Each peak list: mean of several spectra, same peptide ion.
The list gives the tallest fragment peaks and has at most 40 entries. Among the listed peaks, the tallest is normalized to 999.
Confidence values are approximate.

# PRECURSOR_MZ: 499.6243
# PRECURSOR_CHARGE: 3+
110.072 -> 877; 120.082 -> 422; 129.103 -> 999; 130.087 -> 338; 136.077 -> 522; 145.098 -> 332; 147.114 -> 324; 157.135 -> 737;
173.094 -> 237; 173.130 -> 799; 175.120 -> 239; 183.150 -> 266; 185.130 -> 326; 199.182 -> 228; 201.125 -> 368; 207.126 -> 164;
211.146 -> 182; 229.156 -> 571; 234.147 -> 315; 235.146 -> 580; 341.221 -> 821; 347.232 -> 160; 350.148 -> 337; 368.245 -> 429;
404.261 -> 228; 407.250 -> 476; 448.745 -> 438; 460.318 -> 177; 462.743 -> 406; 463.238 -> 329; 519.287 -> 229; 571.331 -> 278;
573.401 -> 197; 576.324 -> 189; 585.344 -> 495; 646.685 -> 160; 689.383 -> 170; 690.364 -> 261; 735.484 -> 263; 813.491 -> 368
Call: Q(pyro)THLINPHIILSK
Confidence: very high
Lower-ranked matches: none in contention
Formula: C69H113N19O18
Backbone bonds with an ion: 9 of 12
Source protein: Ribosome-associated inhibitor A (raiA, P0AD49)
Protein positions: 31-43
Species: Escherichia coli
Peak assignments:
110.072,imm. H
129.103,y1-18
130.087,y1-17
147.114,y1
234.147,y2
341.221,int LIN
347.232,y3
350.148,b3
404.261,y7(2+)
460.318,y4
462.743,b8(2+)
463.238,b4
519.287,b9(2+)
573.401,y5
576.324,b5
690.364,b6

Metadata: The sample is from Escherichia coli. MS2 fragmentation method: HCD.